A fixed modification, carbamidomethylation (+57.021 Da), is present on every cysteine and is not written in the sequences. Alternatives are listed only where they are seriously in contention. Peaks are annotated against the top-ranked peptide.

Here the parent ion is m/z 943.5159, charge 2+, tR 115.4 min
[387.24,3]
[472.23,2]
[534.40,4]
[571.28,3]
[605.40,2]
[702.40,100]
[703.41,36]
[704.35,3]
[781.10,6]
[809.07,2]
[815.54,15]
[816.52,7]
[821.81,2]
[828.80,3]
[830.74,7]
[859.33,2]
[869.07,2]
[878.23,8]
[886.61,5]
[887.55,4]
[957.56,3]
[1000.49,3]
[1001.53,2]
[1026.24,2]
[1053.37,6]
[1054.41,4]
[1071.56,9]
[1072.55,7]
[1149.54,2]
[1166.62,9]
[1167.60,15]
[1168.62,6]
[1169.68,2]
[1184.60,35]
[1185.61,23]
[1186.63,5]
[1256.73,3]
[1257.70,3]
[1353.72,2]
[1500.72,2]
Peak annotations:
* 387.24 = y3
* 534.40 = y4
* 605.40 = y5
* 702.40 = y6
* 815.54 = y7
* 886.61 = y8
* 957.56 = y9
* 1256.73 = y12
* 781.10 = y15++
* 830.74 = y16++
* 1000.49 = b10
* 1184.60 = b12
* 1166.62 = b12-H2O
* 1167.60 = b12-NH3
* 878.23 = b17++ or y17-H2O++
* 1071.56 = b11 or y10
* 703.41 = y6 isotope
* 816.52 = y7 isotope
* 1001.53 = b10 isotope
* 1168.62 = b12-NH3 isotope
* 1185.61 = b12 isotope
* 1257.70 = y12 isotope
Proposed peptide: LLVGSCGQNAALPAFRVL
Match probability: 0.90
Other candidates: none in contention
Molecular formula: C84H140N24O23S
Calculated monoisotopic mass: 1885.0244 Da
Mass error: -3.8 ppm
Cleavages seen: 10 of 17
Protein: IgGFc-binding protein (FCGBP, Q9Y6R7)
Residues: 889-906
Neutral mass: 1885.017 Da

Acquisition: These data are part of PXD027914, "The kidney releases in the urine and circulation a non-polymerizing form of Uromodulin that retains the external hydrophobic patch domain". The material is from Homo sapiens. Protein cleavage by chymotrypsin. Fragmentation was carried out by CID. Fragment m/z values are accurate only to about 0.5.